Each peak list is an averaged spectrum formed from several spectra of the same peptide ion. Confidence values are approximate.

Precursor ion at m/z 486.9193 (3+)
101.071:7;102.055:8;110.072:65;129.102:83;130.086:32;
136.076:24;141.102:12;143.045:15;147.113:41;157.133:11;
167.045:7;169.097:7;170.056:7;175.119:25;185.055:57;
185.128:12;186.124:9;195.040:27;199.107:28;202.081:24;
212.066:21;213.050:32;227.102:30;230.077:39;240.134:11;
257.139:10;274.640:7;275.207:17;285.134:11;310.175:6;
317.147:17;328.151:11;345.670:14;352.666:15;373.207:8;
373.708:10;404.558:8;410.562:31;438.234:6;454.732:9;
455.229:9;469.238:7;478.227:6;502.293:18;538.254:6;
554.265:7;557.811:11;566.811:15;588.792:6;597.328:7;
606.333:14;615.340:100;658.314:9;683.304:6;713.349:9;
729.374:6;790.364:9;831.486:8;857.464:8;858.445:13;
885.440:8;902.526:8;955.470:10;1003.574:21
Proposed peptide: DNPETAK[Carbamidomethyl]EIEKK
Posterior probability: 35%
Also possible: DNPETAKE[Carbamidomethyl]IEKK (confidence 30%); DNPETAKEIE[Carbamidomethyl]KK (confidence 30%)
The peaks do not settle the modification site.
Protein match: Protein RecA (recA, P0A7G6)
Taxon: Escherichia coli
Ions assigned for the first candidate:
| m/z | ion |
|---|---|
| 102.06 | immonium E |
| 129.10 | y1-H2O |
| 130.09 | y1-NH3 |
| 147.11 | y1 |
| 202.08 | a2 |
| 212.07 | b2-H2O |
| 213.05 | b2-NH3 |
| 230.08 | b2 |
| 275.21 | y2 |
| 328.15 | PET internal |
| 410.56 | y10³⁺ |
| 502.29 | y8²⁺ |
| 557.81 | y9-H2O²⁺ |
| 566.81 | y9²⁺ |
| 606.33 | y10-H2O²⁺ |
| 615.34 | y10²⁺ |
| 713.35 | PETAK[Carbamidomethyl]E internal |
| 831.49 | y6 |
| 902.53 | y7 |
| 1003.57 | y8 |

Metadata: The sample analysed here came from Escherichia coli. Fragmentation method: HCD.